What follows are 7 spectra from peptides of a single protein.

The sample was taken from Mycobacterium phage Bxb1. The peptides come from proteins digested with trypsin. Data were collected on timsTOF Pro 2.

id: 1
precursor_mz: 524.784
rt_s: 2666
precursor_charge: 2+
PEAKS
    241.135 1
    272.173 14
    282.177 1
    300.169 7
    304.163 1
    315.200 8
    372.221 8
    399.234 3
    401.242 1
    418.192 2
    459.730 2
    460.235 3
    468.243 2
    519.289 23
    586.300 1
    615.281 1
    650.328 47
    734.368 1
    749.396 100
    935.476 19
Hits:
1) LWVMFGPAK (prob. 0.99)
Matched peaks: {"272.173": "a2", "300.169": "b2", "315.200": "y3", "372.221": "y4", "399.234": "b3", "459.730": "y8-NH3²⁺", "460.235": "y8-NH3²⁺ isotope", "468.243": "y8²⁺", "519.289": "y5", "650.328": "y6", "734.368": "b6", "749.396": "y7", "935.476": "y8"}

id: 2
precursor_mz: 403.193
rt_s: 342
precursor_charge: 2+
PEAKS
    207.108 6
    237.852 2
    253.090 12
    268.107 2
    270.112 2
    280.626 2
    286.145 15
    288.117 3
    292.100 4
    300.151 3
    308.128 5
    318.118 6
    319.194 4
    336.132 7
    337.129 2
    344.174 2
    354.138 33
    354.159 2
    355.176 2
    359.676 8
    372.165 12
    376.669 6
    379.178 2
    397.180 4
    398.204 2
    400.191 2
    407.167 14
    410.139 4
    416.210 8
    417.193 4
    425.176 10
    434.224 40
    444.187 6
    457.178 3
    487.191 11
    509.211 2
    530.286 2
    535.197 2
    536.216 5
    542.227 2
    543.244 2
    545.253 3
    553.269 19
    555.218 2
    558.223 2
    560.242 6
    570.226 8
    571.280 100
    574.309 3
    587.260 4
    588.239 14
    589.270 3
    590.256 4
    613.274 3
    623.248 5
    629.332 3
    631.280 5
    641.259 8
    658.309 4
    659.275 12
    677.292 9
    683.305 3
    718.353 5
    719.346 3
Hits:
1) SFHDTAK (prob. 0.99)
Matched peaks: {"253.090": "internal HD", "286.145": "y5²⁺", "288.117": "internal DTA", "319.194": "y3", "344.174": "a3", "354.138": "internal HDT", "354.159": "b3-H2O", "359.676": "y6²⁺", "372.165": "b3", "416.210": "y4-H2O", "417.193": "y4-NH3", "425.176": "internal HDTA", "434.224": "y4", "487.191": "b4", "553.269": "y5-H2O", "560.242": "a5", "570.226": "b5-H2O", "571.280": "y5", "588.239": "b5", "631.280": "a6", "641.259": "b6-H2O", "659.275": "b6", "718.353": "y6"}

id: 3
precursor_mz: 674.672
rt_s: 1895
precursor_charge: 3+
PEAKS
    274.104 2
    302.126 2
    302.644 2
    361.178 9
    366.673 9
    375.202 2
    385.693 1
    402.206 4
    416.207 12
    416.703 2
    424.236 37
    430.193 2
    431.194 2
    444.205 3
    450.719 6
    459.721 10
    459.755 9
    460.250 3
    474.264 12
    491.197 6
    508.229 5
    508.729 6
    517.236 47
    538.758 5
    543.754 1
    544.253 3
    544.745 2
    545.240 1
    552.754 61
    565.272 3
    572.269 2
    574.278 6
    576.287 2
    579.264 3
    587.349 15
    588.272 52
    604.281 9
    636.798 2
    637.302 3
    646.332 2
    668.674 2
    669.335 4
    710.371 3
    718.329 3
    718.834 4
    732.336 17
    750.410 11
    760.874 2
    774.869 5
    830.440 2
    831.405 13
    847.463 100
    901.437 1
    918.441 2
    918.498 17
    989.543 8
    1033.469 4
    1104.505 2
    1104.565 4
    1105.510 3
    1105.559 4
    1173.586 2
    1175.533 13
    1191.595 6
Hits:
1) HSHEIQVSDAAPYIIGER (prob. 0.99)
Matched peaks: {"274.104": "internal SDA", "302.644": "b5²⁺", "361.178": "y3", "366.673": "b6²⁺", "416.207": "b7²⁺", "424.236": "y7²⁺", "430.193": "internal QVSD", "450.719": "b8-H2O²⁺", "459.721": "b8²⁺", "459.755": "y8²⁺", "474.264": "y4", "491.197": "b4", "508.229": "b9-H2O²⁺", "508.729": "b9-H2O²⁺ isotope", "517.236": "b9²⁺", "543.754": "b10-H2O²⁺", "552.754": "b10²⁺", "576.287": "a5", "579.264": "b11-H2O²⁺", "587.349": "y5", "588.272": "b11²⁺", "604.281": "b5", "636.798": "b12²⁺", "637.302": "b12²⁺ isotope", "718.329": "b13²⁺", "718.834": "b13²⁺ isotope", "732.336": "b6", "750.410": "y6", "774.869": "b14²⁺", "830.440": "y7-NH3", "831.405": "b7", "847.463": "y7", "918.441": "b8", "918.498": "y8", "989.543": "y9", "1033.469": "b9", "1104.505": "b10", "1104.565": "y10", "1105.510": "b10 isotope", "1105.559": "y10 isotope", "1173.586": "y11-H2O", "1175.533": "b11", "1191.595": "y11"}

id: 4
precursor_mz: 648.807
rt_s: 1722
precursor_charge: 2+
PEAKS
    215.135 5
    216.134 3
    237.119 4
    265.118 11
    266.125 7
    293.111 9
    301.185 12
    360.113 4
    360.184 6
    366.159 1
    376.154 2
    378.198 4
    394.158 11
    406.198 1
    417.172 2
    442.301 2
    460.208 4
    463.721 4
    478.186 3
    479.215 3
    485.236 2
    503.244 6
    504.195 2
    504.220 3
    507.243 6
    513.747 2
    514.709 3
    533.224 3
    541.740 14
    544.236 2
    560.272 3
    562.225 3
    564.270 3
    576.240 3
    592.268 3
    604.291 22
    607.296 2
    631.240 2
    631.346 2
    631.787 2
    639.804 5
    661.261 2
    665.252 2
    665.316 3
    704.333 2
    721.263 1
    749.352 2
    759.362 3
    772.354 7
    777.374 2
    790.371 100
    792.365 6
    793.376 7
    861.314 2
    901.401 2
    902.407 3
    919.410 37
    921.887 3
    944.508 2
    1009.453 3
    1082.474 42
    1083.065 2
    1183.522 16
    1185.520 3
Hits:
1) LTYEWTSDGPK (prob. 0.99)
Matched peaks: {"215.135": "b2", "265.118": "internal TY", "293.111": "internal YE", "301.185": "y3", "378.198": "b3", "394.158": "internal TYE", "417.172": "internal EWT", "460.208": "y8²⁺", "485.236": "y5-H2O", "503.244": "y5", "507.243": "b4", "533.224": "y9-NH3²⁺", "541.740": "y9²⁺", "592.268": "y10²⁺", "604.291": "y6", "639.804": "parent-H2O²⁺", "772.354": "y7-H2O", "790.371": "y7", "901.401": "y8-H2O", "919.410": "y8", "1082.474": "y9", "1183.522": "y10"}

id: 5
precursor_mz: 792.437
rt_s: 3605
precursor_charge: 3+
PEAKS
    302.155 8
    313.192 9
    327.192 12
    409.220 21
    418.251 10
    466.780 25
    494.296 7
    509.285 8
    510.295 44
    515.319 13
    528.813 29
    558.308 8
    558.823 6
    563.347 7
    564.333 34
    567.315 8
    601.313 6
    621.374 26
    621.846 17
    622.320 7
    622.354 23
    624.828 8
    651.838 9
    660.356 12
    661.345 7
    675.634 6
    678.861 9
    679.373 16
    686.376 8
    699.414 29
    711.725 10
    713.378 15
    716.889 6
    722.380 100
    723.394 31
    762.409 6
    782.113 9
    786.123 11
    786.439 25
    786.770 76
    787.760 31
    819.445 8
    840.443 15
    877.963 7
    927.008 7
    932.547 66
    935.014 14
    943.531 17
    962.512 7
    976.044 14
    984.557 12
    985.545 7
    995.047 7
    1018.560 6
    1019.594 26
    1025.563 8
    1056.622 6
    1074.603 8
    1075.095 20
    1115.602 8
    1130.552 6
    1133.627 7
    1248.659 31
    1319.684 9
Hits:
1) NIVKPFPFLADNSPLTIVFSR (prob. 0.99)
Matched peaks: {"409.220": "y3", "418.251": "y7²⁺", "466.780": "y8²⁺", "510.295": "y9²⁺", "528.813": "b9²⁺", "558.308": "y10-H2O²⁺", "564.333": "b10²⁺", "567.315": "y10²⁺", "621.374": "y5", "621.846": "b11²⁺", "624.828": "y11²⁺", "651.838": "y12-NH3²⁺", "660.356": "y12²⁺", "678.861": "b12²⁺", "699.414": "b6", "713.378": "b13-H2O²⁺", "716.889": "y13²⁺", "722.380": "b13²⁺", "762.409": "b14-NH3²⁺", "786.439": "parent-H2O³⁺", "786.770": "parent-NH3³⁺", "877.963": "b16²⁺", "932.547": "y8", "943.531": "b8", "1019.594": "y9", "1056.622": "b9", "1074.603": "y19²⁺", "1115.602": "y10-H2O", "1133.627": "y10", "1248.659": "y11", "1319.684": "y12"}

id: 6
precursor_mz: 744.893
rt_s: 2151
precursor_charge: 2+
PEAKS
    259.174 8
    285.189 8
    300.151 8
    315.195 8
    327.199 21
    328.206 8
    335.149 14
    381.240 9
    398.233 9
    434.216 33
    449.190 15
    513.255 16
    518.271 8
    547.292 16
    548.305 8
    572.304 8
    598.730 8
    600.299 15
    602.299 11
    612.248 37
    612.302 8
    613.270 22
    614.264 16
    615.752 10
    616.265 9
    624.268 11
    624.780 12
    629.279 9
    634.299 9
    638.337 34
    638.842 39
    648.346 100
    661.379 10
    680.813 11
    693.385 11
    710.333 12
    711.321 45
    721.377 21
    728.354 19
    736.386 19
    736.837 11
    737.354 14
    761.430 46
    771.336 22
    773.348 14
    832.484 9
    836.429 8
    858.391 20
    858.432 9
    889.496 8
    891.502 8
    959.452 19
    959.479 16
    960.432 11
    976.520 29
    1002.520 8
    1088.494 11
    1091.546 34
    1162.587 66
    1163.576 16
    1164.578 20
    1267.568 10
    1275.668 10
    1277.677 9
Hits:
1) NVLADSQLTIVC(cam)R (prob. 0.99)
Matched peaks: {"327.199": "b3", "335.149": "y2", "398.233": "b4", "434.216": "y3", "572.304": "a6", "600.299": "b6", "638.337": "y11²⁺", "638.842": "y11²⁺ isotope", "648.346": "y5", "711.321": "b7-NH3", "728.354": "b7", "736.386": "parent-NH3²⁺", "761.430": "y6", "889.496": "y7", "976.520": "y8", "1091.546": "y9", "1162.587": "y10", "1275.668": "y11"}

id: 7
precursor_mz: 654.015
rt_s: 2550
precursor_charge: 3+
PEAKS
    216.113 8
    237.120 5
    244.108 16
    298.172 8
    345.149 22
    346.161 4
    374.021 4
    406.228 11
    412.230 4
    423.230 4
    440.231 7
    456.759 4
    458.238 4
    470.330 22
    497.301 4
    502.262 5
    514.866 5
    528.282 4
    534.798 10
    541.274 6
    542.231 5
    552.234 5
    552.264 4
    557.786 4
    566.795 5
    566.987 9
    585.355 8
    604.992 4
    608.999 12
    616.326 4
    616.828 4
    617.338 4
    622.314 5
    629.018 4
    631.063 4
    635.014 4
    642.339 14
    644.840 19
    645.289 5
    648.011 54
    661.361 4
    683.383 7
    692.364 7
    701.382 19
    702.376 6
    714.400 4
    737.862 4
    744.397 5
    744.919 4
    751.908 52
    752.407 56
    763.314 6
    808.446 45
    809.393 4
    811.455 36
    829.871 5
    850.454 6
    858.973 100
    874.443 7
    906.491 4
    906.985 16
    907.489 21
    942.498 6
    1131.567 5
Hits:
1) GWTITIGYKEPEDPILK (prob. 0.99)
Matched peaks: {"216.113": "a2", "244.108": "b2", "345.149": "b3", "406.228": "y7²⁺", "440.231": "b4-H2O", "458.238": "b4", "470.330": "y4", "502.262": "b9-NH3²⁺", "534.798": "y9²⁺", "541.274": "b5-H2O", "552.264": "internal PEDPI", "566.795": "b10-NH3²⁺", "585.355": "y5", "616.326": "y10²⁺", "616.828": "y10²⁺ isotope", "635.014": "y16³⁺", "644.840": "y11²⁺", "648.011": "parent-H2O³⁺", "701.382": "y12²⁺", "714.400": "y6", "751.908": "y13²⁺", "752.407": "y13²⁺ isotope", "808.446": "y14²⁺", "811.455": "y7", "850.454": "y15-NH3²⁺", "858.973": "y15²⁺", "874.443": "b8-H2O", "1131.567": "b10-H2O"}

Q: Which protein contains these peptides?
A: Minor tail protein (25, Q9B096).

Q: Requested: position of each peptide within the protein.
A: LWVMFGPAK (155-163), NIVKPFPFLADNSPLTIVFSR (206-226), SFHDTAK (229-235), NVLADSQLTIVCR (236-248), HSHEIQVSDAAPYIIGER (506-523), LTYEWTSDGPK (555-565), GWTITIGYKEPEDPILK (566-582).

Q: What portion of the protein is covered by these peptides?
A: Of the 600 residues in the protein, the peptides cover 96, or 16%.